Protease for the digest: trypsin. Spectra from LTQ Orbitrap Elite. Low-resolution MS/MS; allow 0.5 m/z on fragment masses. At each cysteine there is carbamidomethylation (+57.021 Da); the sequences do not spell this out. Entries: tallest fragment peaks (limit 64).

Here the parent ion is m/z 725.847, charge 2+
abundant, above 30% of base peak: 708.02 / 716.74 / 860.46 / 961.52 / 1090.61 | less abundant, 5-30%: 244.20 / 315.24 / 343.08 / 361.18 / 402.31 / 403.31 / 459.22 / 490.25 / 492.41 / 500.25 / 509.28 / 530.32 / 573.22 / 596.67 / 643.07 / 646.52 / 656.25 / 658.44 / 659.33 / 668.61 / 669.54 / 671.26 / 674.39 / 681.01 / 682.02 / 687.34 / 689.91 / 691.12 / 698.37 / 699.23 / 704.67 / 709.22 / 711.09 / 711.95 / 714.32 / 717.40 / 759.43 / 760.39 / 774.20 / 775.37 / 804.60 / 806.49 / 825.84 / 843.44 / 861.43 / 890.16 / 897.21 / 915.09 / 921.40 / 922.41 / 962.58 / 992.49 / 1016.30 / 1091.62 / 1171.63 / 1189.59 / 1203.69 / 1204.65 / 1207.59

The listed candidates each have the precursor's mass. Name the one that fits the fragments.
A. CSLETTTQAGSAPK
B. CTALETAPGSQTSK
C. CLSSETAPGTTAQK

Option A: CSLETTTQAGSAPK. Matches (b and y ions) = 16 for A, 3 for B and 2 for C.

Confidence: almost certain
What each peak is: {"244.20": "y2", "315.24": "y3", "402.31": "y4", "459.22": "y5", "530.32": "y6", "658.44": "y7", "759.43": "y8", "860.46": "y9", "961.52": "y10", "1090.61": "y11", "1203.69": "y12", "361.18": "b3", "490.25": "b4", "921.40": "b8", "992.49": "b9", "1207.59": "b12", "843.44": "y9-NH3", "343.08": "b3-H2O", "573.22": "b5-H2O", "674.39": "b6-H2O", "1189.59": "b12-H2O", "716.74": "precursor-H2O²⁺", "659.33": "y7 13C", "760.39": "y8 13C", "861.43": "y9 13C", "922.41": "b8 13C", "962.58": "y10 13C", "1091.62": "y11 13C", "1204.65": "y12 13C"}